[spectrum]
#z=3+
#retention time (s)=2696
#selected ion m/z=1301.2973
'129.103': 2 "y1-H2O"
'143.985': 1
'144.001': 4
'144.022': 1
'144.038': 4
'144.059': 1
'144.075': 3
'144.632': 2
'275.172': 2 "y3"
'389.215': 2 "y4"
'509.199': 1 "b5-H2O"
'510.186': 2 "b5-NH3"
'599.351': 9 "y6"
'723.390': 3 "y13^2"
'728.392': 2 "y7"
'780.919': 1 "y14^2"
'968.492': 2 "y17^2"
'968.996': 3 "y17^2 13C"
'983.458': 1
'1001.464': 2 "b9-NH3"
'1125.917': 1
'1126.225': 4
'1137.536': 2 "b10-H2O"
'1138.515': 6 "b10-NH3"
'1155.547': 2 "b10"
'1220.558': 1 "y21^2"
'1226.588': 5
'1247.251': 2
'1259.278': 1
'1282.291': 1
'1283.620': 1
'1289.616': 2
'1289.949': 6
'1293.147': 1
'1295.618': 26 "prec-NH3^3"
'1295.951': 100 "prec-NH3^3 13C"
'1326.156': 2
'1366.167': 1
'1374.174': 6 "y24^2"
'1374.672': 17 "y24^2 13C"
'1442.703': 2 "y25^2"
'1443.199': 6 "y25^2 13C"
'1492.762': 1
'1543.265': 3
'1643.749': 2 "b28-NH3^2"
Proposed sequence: QPGEDYKTVHPPLEEMDFVEDYARDLVEPLNGAK
Certainty: 0.90
Other candidates: nothing close
Formula: C173H261N43O58S | Theoretical neutral mass: 3900.8516 Da | Share of listed intensity explained: 80% | Backbone bonds with an ion: 10 of 33 | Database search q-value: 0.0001 | Protein: Methyl-coenzyme M reductase subunit gamma (mcrG, Q6LWZ6) | Residues: 47-80 | Taxon: Methanococcus maripaludis | Measured neutral mass: 3900.870 Da | Stretches of unproven order: Q1-V9, P11-L13, E14-D17, F18-E20, Y22-V27, P29-L30, G32-K34

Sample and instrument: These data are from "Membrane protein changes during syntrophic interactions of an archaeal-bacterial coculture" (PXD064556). The study covers Nitratidesulfovibrio vulgaris str. Hildenborough and Methanococcus maripaludis S2. The protease here was trypsin. Spectra were recorded on Orbitrap Exploris 480 using HCD fragmentation.